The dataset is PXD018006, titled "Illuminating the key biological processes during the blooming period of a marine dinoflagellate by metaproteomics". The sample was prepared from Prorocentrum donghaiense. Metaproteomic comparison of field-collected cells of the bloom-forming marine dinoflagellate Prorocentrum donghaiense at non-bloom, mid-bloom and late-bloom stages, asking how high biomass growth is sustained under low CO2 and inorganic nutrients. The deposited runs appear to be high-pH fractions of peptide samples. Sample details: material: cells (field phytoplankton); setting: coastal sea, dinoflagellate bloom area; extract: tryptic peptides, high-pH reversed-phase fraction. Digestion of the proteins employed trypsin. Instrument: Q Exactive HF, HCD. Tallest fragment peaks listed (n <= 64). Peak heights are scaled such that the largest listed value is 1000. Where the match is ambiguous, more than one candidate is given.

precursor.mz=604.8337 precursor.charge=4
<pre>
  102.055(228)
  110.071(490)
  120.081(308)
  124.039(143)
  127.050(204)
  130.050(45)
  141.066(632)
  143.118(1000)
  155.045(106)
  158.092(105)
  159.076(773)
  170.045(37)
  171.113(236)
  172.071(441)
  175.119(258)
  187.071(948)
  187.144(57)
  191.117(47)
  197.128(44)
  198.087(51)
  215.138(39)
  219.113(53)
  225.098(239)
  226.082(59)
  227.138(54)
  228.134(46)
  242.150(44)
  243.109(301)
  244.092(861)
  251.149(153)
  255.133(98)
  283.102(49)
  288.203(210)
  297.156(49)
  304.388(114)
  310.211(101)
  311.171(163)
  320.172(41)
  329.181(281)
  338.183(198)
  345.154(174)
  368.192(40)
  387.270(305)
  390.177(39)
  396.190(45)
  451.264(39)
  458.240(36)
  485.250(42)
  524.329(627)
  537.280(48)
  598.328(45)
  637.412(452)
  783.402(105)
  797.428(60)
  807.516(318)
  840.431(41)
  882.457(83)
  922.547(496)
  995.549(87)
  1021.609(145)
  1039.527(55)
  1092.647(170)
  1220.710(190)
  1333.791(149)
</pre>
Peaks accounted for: 175.119 -> y1 +R; 288.203 -> y2 +L; 387.270 -> y3 +V; 524.329 -> y4 +H; 637.412 -> y5 +I; 807.516 -> y7 +GI; 922.547 -> y8 +D; 1021.609 -> y9 +V; 1092.647 -> y10 +A; 1220.710 -> y11 +Q; 1333.791 -> y12 +I; 187.071 -> b2 +GE; 244.092 -> b3 +G; 158.092 -> y1-NH3; 226.082 -> b3-H2O; 396.190 -> b5-H2O; 159.076 -> a2; 143.118 -> internal GL-CO; 171.113 -> internal GL; 172.071 -> internal GN; 191.117 -> internal AF-CO; 219.113 -> internal AF; 225.098 -> internal SH; 228.134 -> internal GLG; 242.150 -> internal IQ; 243.109 -> internal GNA; 251.149 -> internal HI; 320.172 -> internal LSH-H2O; 338.183 -> internal LSH; 390.177 -> internal GNAF; 451.264 -> internal LSHI; 485.250 -> internal FLSH; 102.055 -> immonium E; 110.071 -> immonium H; 120.081 -> immonium F
Match: GEGLGNAFLSHIQAVDGIIHVLR (confidence 99%)
Modified residues: none
Elemental formula: C108H174N32O31
Explained intensity: 77%
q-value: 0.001
Order taken from the database: G1-E2, L4-H11, G17-I18